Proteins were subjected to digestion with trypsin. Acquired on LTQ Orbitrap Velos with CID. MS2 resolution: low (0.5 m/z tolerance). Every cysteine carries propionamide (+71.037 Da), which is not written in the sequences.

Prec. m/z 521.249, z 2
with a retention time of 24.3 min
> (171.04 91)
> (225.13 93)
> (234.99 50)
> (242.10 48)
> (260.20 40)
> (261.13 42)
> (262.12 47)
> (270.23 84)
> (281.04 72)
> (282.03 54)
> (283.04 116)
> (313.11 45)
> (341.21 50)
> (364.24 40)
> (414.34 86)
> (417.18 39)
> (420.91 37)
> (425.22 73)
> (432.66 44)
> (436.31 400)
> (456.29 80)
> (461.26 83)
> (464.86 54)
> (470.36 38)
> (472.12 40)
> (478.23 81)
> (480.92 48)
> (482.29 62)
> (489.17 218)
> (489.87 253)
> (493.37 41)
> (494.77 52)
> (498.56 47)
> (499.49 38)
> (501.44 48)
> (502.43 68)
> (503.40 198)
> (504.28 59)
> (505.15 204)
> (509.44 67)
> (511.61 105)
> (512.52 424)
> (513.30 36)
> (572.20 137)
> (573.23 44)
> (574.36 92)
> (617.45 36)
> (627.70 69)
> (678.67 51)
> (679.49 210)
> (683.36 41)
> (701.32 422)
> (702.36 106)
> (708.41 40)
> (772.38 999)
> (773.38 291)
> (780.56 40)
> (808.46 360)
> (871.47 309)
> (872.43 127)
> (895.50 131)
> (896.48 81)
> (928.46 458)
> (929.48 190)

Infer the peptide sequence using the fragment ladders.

Taking the precursor at m/z 521.249 with its charge of 2+, we get a neutral mass of 1040.483 Da.

y ladder as read from the C-terminus, with water plus a proton (19.018) as the base:
y2 262.12: +243.10 = a gap, perhaps D + K/Q, or E + N, or G + W, or R + S
y3 425.22: +163.10 = Y
y4 572.20: +146.98 = perhaps F, or M(+15.99)
y5 701.32: +129.12 = E
y6 772.38: +71.06 = A
y7 871.47: +99.09 = V
y8 928.46: +56.99 = G
What remains between the final y ion and the whole peptide (MH+)? 113.03 = L/I

b fragments, read from the N-terminus, starting with one proton (1.007):
b2 171.04: +170.03 = a gap, perhaps A + V, or G + L/I
b3 270.23: +99.19 = V
b4 341.21: +70.98 = A
b5 470.36: +129.15 = E
b6 617.45: +147.09 = perhaps F, or M(+15.99)
b8 895.50: +278.05 = a gap, perhaps D + Y, or F + M, or M + M(+15.99)
The whole peptide (MH+ - H2O) lies 127.98 above the last b ion, matching K/Q

Across the two ladders, b 895.50 to the complement of y 262.12: 115.12 = D

Together the steps give LGVAE<147.09>YD(K/Q), with each open stretch written as its mass. L is written for L/I.

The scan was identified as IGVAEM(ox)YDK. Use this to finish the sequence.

147.09 Da is M(ox), whose residues add up to 147.035.
Its calculated mass is 1040.485 Da, and the precursor gives 1040.483.

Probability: 99%
Peaks accounted for:
  171.04 b(2)
  262.12 y(2)
  270.23 b(3)
  341.21 b(4)
  425.22 y(3)
  436.31 y(7)++
  464.86 y(8)++
  470.36 b(5)
  512.52 parent-H2O++
  572.20 y(4)
  573.23 y(4) 13C
  617.45 b(6)
  683.36 y(5)-H2O
  701.32 y(5)
  702.36 y(5) 13C
  772.38 y(6)
  773.38 y(6) 13C
  871.47 y(7)
  872.43 y(7) 13C
  895.50 b(8)
  896.48 b(8) 13C
  928.46 y(8)
  929.48 y(8) 13C